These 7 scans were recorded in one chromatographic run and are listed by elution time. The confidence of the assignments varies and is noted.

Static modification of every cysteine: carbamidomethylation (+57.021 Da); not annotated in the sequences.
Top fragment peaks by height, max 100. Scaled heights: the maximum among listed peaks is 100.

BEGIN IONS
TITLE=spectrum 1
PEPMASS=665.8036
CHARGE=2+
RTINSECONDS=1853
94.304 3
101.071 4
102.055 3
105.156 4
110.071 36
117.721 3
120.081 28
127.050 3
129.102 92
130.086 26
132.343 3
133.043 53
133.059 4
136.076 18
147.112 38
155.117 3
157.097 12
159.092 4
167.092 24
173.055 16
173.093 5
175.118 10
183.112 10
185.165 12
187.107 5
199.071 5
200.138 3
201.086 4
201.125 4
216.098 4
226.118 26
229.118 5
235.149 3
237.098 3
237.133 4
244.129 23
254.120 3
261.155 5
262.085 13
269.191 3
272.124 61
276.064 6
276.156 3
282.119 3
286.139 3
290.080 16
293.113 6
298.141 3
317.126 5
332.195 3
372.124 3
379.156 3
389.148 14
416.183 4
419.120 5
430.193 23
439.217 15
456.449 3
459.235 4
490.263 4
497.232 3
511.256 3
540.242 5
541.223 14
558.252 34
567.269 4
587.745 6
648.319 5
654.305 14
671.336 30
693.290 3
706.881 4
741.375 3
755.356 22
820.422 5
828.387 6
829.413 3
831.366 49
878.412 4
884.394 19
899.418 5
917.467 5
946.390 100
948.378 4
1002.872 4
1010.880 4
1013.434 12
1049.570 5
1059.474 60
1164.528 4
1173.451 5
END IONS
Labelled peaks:
- 101.071: immonium Q
- 102.055: immonium E
- 129.102: y1-H2O
- 130.086: y1-NH3
- 133.043: immonium C(cam)
- 147.112: y1
- 173.055: b2
- 201.125: internal LD-CO
- 229.118: internal LD
- 244.129: a3
- 272.124: b3
- 276.064: internal DC
- 276.156: y2
- 389.148: internal LDC
- 416.183: y7++
- 430.193: y4
- 540.242: y5-H2O
- 541.223: y5-NH3
- 558.252: y5
- 654.305: y6-NH3
- 671.336: y6
- 831.366: y7
- 946.390: y8
- 1059.474: y9
Ranked matches: {"GDVLDCLQD(-h2o)GEK": "highly likely, 85%", "another sequence or form": "less likely, 15%"}

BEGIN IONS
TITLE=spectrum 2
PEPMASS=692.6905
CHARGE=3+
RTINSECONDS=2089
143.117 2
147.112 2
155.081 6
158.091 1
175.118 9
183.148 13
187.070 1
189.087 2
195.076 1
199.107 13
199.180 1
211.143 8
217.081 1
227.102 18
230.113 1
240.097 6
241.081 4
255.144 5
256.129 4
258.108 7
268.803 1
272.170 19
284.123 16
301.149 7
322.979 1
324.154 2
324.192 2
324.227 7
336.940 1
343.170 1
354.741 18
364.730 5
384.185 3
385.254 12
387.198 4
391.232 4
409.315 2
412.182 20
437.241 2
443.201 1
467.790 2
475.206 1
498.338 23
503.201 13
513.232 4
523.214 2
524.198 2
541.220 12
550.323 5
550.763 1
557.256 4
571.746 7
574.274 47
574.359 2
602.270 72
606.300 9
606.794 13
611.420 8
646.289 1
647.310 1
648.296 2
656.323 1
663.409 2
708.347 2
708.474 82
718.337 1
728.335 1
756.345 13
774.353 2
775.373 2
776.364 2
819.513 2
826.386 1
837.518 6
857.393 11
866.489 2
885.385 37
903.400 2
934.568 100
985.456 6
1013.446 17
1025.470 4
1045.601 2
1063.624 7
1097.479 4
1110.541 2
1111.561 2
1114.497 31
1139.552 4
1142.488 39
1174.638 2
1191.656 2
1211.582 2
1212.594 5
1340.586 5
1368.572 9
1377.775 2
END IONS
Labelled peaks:
- 155.081: internal PG
- 158.091: y1-NH3
- 175.118: y1
- 183.148: internal PI-CO
- 187.070: internal GE
- 199.107: internal EP-CO
- 211.143: internal PI
- 227.102: internal EP
- 230.113: internal EQ-CO
- 240.097: internal EQ-H2O
- 255.144: y2-NH3
- 258.108: internal EQ
- 272.170: y2
- 284.123: internal PGE
- 324.154: internal PEP
- 324.227: internal PIL
- 343.170: b3
- 354.741: y6++
- 385.254: y3
- 412.182: internal PGEQ
- 437.241: internal PEPI
- 443.201: b8++
- 467.790: y8++
- 475.206: a4
- 498.338: y4
- 503.201: b4
- 541.220: internal PGEQE
- 550.323: internal PEPIL
- 571.746: b10++
- 574.274: a5
- 602.270: b5
- 611.420: y5
- 663.409: internal PEPILI
- 708.474: y6
- 756.345: b7
- 819.513: y7-H2O
- 837.518: y7
- 857.393: a8
- 885.385: b8
- 934.568: y8
- 1013.446: b9
- 1045.601: y9-H2O
- 1114.497: a10
- 1142.488: b10
- 1174.638: y10-NH3
- 1340.586: a12
- 1368.572: b12
Ranked matches: {"RGECVPGEQEPEPILIPR": "almost certain, 99%"}

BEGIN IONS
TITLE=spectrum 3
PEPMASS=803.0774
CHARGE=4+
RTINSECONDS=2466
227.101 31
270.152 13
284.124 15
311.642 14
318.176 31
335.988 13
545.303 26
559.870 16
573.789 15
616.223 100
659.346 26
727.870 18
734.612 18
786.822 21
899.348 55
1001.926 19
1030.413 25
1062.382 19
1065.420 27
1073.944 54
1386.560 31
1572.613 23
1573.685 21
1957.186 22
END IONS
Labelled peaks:
- 227.101: internal PE
- 284.124: internal PEG
- 318.176: y3
- 545.303: y5
- 616.223: b5
- 659.346: y6
- 786.822: y13++
- 899.348: b8
- 1386.560: y12
Ranked matches: {"GHFNCPEGYSGGWWWHDECGENNLNGK at M+2": "highly likely, 90%"}

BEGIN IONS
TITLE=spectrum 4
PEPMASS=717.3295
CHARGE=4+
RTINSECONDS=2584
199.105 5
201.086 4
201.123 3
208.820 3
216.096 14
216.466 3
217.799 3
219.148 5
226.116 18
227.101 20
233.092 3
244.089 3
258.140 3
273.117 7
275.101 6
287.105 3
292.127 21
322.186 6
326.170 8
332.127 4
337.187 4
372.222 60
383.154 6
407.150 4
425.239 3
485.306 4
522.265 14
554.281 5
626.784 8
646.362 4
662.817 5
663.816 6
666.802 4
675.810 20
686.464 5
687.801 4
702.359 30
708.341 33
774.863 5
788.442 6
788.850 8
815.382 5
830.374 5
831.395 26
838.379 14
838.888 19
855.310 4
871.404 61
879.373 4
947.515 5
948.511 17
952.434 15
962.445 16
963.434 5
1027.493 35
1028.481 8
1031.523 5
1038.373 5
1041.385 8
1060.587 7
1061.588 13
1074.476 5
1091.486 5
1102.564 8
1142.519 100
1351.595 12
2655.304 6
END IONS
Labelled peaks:
- 258.140: y2-NH3
- 326.170: internal PEV
- 372.222: y3
- 425.239: internal PEVV
- 485.306: y4
- 554.281: internal PEVVE
- 666.802: b11-H2O++
- 675.810: b11++
- 702.359: y6
- 788.850: b13++
- 815.382: b7
- 831.395: y7
- 838.379: b14++
- 871.404: y15-NH3++
- 952.434: b16++
- 962.445: y8
- 1074.476: y9-NH3
- 1091.486: y9
- 1351.595: b23-NH3++
Ranked matches: {"NNKDTNKYEGWPEVVEMEGCIPQK at M+1": "more likely than not, 75%", "N(deam)NKDTNKYEGWPEVVEMEGCIPQK": "less likely, 5%", "another sequence or form": "less likely, 20%"}

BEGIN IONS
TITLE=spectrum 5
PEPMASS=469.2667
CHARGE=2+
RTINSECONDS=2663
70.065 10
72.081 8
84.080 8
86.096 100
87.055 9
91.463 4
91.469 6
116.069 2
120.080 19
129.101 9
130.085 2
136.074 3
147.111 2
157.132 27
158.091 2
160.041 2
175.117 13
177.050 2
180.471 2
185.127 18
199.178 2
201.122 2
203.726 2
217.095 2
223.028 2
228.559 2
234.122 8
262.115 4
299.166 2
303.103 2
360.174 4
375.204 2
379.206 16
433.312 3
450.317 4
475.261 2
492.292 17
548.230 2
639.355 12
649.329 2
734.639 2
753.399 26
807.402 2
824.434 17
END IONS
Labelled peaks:
- 86.096: immonium L/I
- 87.055: immonium N
- 120.080: immonium F
- 157.132: a2
- 158.091: y1-NH3
- 175.117: y1
- 185.127: b2
- 234.122: internal NF-CO
- 262.115: internal NF
- 299.166: b3
- 379.206: y3
- 475.261: y4-NH3
- 492.292: y4
- 639.355: y5
- 753.399: y6
- 807.402: y7-NH3
- 824.434: y7
Ranked matches: {"LANFLGFR": "almost certain, 99%"}

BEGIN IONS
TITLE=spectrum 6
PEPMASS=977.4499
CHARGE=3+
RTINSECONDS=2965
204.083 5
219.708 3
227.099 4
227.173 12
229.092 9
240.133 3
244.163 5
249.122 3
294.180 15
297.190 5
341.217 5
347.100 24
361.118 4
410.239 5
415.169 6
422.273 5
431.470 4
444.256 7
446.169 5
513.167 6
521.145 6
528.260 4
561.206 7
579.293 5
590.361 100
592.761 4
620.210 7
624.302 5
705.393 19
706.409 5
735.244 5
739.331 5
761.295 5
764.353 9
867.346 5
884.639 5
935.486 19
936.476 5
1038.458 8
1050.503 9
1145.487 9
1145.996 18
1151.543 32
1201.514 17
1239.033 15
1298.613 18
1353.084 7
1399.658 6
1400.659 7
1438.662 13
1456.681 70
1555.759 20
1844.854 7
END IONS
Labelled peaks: -
Ranked matches: unknown

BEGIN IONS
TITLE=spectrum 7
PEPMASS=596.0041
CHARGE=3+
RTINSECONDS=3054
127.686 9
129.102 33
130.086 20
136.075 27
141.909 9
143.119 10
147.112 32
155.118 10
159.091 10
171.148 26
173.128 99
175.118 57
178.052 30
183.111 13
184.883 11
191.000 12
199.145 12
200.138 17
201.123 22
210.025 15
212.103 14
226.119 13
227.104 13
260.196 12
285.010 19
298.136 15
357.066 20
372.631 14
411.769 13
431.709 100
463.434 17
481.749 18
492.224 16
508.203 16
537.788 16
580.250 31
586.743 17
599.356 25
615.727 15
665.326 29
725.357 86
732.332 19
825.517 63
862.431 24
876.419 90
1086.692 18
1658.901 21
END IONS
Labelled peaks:
- 175.118: y1
- 431.709: b7++
- 537.788: b9++
- 599.356: y5
- 725.357: b6
- 825.517: y7
- 862.431: b7
Ranked matches: {"RPDS(fo)LQHVLLPVLDR": "less likely, 15%", "(fo)-RPDSLQHVLLPVLDR": "less likely, 15%", "another sequence or form": "more likely than not, 70%"}

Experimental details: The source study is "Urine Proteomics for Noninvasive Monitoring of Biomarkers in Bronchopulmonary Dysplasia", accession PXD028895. The sample derives from Homo sapiens. The sample: material: urine; time: within 72 hours of birth; extract: MStern Blotting tryptic digest. enzyme=trypsin. Fragmentation: HCD; instrument: Q Exactive.